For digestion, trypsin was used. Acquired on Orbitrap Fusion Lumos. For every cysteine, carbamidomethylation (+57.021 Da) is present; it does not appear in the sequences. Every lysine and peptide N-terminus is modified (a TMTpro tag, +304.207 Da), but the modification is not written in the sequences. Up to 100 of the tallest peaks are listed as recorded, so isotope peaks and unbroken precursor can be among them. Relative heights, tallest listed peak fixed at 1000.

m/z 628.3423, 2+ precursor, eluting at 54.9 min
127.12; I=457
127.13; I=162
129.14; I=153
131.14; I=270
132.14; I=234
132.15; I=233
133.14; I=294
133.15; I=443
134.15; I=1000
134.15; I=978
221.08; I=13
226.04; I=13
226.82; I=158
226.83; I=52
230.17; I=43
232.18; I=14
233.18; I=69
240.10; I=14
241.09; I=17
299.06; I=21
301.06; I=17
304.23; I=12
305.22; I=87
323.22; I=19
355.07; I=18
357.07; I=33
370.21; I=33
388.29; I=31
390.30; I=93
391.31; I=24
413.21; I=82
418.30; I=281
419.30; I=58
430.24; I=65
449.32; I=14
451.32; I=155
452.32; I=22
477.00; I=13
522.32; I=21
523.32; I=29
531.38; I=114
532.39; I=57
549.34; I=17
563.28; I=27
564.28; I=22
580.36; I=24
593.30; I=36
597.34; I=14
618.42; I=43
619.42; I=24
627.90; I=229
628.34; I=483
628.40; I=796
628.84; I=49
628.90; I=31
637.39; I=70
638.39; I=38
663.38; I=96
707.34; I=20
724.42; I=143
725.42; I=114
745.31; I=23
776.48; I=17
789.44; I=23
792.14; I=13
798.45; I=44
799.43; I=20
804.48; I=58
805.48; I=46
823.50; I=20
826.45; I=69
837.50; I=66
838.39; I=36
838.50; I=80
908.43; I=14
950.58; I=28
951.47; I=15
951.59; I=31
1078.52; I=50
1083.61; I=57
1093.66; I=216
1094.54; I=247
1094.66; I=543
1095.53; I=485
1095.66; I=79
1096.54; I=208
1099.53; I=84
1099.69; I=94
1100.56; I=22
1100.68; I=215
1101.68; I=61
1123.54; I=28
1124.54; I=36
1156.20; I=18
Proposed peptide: LMNYPGTR
Assignment confidence: 0.99
Modifications: only the fixed ones
Molecular formula: C49[13C]7H91N13[15N]2O15S
Calculated mass: 1254.6715 Da
Share of listed intensity explained: 51%
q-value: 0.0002
Neutral mass: 1254.670 Da
Stretches of unproven order: P5-R8
Interpreted peaks:
127.12: tag reporter
127.13: tag reporter
129.14: tag reporter
131.14: tag reporter
132.14: tag reporter
132.15: tag reporter
133.14: tag reporter
133.15: tag reporter
134.15: tag reporter
134.15: tag reporter
305.22: cleaved tag
390.30: a1
391.31: a1 M+1
413.21: y4-NH3
418.30: b1
419.30: b1 M+1
430.24: y4
549.34: b2
593.30: y5
628.34: parent^2
628.84: parent^2 M+1
663.38: b3
707.34: y6
798.45: a4
826.45: b4
838.39: y7